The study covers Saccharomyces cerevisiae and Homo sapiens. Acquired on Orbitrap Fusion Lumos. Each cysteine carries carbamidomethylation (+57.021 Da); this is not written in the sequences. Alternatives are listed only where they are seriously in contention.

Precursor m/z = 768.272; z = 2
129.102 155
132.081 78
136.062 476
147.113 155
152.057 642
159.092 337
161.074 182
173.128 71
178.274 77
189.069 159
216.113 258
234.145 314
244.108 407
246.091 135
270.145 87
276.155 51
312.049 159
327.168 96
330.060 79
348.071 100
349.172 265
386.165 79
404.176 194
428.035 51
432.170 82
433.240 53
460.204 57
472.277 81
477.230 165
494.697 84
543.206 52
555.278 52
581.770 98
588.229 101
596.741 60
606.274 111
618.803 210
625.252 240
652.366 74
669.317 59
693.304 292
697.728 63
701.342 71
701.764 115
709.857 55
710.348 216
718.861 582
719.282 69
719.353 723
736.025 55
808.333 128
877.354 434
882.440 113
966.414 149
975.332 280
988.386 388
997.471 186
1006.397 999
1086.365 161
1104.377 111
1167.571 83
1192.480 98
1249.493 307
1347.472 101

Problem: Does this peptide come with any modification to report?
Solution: Yes, the peptide is modified: phosphorylation on S6.

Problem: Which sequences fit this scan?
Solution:
* GMGWES[Phospho]DSEQDSK	firm, 99%

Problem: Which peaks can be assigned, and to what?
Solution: 1006.40 y9-H3PO4 | 877.35 y8-H3PO4 | 244.11 internal-GW | 159.09 imm. W | 234.15 y2 | 1249.49 y11-H3PO4 | 693.30 y6 | 975.33 y8 | 349.17 y3 | 216.11 internal-GW-CO | 625.25 y11-H3PO4^2 | 404.18 a4 | 161.07 a2 | 477.23 y4 | 1086.37 y9-H2O | 189.07 b2 | 147.11 y1 | 129.10 y1-H2O | 246.09 b3 | 808.33 y7 | 606.27 y5 | 1104.38 y9 | 1347.47 y11 | 1192.48 y10-H3PO4 | 432.17 b4 | 719.28 p-H3PO4^2 | 596.74 y10-H3PO4^2 | 460.20 y4-NH3 | 543.21 b5-H2O